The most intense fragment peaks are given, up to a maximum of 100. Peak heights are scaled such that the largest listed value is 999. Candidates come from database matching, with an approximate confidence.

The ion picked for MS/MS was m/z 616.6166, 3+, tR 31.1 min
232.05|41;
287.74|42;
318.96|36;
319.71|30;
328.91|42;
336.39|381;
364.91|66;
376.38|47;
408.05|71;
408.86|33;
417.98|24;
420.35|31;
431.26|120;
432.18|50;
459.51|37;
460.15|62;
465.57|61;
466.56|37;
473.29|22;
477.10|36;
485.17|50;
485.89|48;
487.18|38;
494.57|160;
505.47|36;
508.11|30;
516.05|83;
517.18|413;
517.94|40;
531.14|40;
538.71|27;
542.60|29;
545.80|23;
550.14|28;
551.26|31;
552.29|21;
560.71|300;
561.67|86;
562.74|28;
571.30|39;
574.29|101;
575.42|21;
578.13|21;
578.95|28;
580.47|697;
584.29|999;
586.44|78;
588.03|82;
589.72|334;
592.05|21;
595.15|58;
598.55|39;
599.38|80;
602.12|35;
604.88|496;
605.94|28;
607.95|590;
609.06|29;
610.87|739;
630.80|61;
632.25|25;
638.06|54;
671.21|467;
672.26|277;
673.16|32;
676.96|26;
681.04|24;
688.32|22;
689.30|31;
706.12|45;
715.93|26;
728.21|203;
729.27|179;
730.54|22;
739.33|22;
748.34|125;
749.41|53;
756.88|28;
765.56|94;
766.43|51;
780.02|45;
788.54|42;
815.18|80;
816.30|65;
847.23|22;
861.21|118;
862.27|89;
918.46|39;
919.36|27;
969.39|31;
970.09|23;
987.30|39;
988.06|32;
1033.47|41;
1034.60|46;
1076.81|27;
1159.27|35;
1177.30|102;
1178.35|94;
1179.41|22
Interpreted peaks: 232.05 y2, 318.96 y3, 477.10 y5, 574.29 y6, 671.21 y7, 336.39 y7²⁺, 728.21 y8, 815.18 y9, 987.30 y11, 494.57 y11²⁺, 531.14 b3, 748.34 b5, 861.21 b6, 431.26 b6²⁺, 1033.47 b8, 517.18 b8²⁺, 560.71 b9²⁺, 1177.30 b10, 589.72 b10²⁺, 765.56 b14²⁺, 580.47 b10-H2O²⁺, 610.87 precursor-H2O³⁺, 575.42 y6 M+1, 749.41 b5 M+1, 1178.35 b10 M+1
Top hit: (+229.16)-EGDC(+57.02)GLGDSGPPGTSGR
Chance of being right: 99%
Modifications: a TMT 6/10/11-plex tag on the N-terminus and carbamidomethylation on C4; Molecular formula: C70[13C]4H119N22[15N]O30S; Precursor mass error: -2.1 ppm; Matched intensity: 48%; Bonds covered: 10 of 16; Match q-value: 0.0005; Species: Mus musculus; Observed mass: 1846.828 Da; Residues whose order the peaks leave open: E1-D3, C4-G5, G7-D8, G13-T14, G16-R17

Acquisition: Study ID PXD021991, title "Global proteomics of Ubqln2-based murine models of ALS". Organisms in this study: Homo sapiens and Mus musculus. Digest: trypsin. Which fragmentation method? CID. Fragment tolerance: 0.5 m/z.